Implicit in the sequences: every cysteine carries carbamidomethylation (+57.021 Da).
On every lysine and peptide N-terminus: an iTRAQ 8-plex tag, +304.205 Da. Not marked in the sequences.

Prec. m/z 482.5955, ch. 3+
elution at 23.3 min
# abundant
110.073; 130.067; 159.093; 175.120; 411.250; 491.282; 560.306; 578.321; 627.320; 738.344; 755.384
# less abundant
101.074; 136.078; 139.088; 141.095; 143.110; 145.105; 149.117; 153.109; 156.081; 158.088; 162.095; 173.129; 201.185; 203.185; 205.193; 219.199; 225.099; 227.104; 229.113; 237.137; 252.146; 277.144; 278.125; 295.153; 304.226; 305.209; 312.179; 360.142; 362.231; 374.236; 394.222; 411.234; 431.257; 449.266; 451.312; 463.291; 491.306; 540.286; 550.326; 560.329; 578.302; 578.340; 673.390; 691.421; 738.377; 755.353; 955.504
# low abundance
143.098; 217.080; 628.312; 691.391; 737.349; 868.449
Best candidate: WSLQSEVHR
P(correct): 0.99
Modifications: only the fixed ones | Calculated mass: 1444.7730 Da | Mass error: -5.7 ppm | Share of listed intensity explained: 53% | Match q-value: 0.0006 | Taxon: Felis catus | Order taken from the database: none
Identified fragments: 110.073 imm H, 159.093 imm W, 175.120 y1, 237.137 int. VH, 295.153 y2-17, 312.179 y2, 394.222 y3-17, 411.250 y3, 463.291 a1, 491.282 b1, 540.286 y4, 550.326 a2, 560.306 b2-18, 578.321 b2, 627.320 y5, 673.390 b3-18, 691.421 b3, 738.344 y6-17, 755.384 y6, 868.449 y7, 955.504 y8

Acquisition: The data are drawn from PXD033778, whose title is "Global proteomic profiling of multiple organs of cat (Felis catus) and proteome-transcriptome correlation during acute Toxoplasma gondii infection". This one is from Felis catus. Sample conditions: time: 7 days post-infection. The protease here was trypsin. What were the spectra measured on? TripleTOF 5600.